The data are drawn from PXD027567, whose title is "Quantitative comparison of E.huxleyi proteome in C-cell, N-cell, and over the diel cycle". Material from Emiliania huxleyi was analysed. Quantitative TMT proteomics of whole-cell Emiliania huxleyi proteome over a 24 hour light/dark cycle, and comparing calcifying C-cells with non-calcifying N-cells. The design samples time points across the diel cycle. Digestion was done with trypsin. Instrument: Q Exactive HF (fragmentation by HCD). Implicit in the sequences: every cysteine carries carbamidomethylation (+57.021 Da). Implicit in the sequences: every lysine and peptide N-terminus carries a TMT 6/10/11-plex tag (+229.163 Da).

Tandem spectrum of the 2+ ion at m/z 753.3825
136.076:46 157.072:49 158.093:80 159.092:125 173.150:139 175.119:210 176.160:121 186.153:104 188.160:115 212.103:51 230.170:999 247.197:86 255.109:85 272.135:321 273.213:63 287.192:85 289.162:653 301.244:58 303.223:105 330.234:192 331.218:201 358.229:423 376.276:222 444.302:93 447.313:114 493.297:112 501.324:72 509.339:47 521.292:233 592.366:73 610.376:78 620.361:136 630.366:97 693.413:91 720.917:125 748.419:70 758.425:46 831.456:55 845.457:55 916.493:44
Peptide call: TLGEQSAWDNR
Confidence in the match: high
Modified residues: only the fixed ones | Formula: C61[13C]4H101N18[15N]O22 | Precursor mass error: +2.1 ppm | Matched intensity: 51% | Protein: Mitochondrial carrier protein (EMIHUDRAFT_437270, R1DV19) | Residues the ladder does not order: W8-D9
Annotation: 230.170 [whole tag]; 289.162 [y2]; 272.135 [y2-NH3]; 175.119 [y1]; 331.218 [b1]; 159.092 [immonium W]; 303.223 [a1]; 630.366 [b4]; 444.302 [b2]; 158.093 [y1-NH3]; 501.324 [b3]; 845.457 [b6]; 758.425 [b5]; 916.493 [b7]